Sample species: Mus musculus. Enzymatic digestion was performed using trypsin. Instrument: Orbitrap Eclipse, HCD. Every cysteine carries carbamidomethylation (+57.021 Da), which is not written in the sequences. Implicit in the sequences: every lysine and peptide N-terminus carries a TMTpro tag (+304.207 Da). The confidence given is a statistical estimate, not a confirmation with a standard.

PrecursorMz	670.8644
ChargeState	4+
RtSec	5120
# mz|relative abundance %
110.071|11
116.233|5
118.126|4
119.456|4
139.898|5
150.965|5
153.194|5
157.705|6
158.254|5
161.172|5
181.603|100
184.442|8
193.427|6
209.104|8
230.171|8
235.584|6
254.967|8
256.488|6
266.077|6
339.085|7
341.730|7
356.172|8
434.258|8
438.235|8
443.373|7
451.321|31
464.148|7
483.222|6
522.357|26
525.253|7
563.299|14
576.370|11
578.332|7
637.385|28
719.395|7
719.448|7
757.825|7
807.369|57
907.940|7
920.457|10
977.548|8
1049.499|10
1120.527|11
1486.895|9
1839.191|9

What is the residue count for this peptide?
It has 18 residues.

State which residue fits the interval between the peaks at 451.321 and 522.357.
The match is alanine (A): gap 71.036, residue mass 71.037.

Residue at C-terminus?
The residue is lysine (K).

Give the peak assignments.
110.071: immonium H, 356.172: internal AHF, 434.258: b1, 451.321: y1, 522.357: y2, 563.299: b2, 637.385: y3, 807.369: b4, 920.457: b5, 1049.499: b6, 1120.527: b7

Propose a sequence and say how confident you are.
EEEDLEALIAHFQTLDAK, very high

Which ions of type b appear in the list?
b1, b2, b4, b5, b6 and b7.

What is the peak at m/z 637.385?
That peak, m/z 637.385, is y3: the last 3 residues (DAK), charge 1+.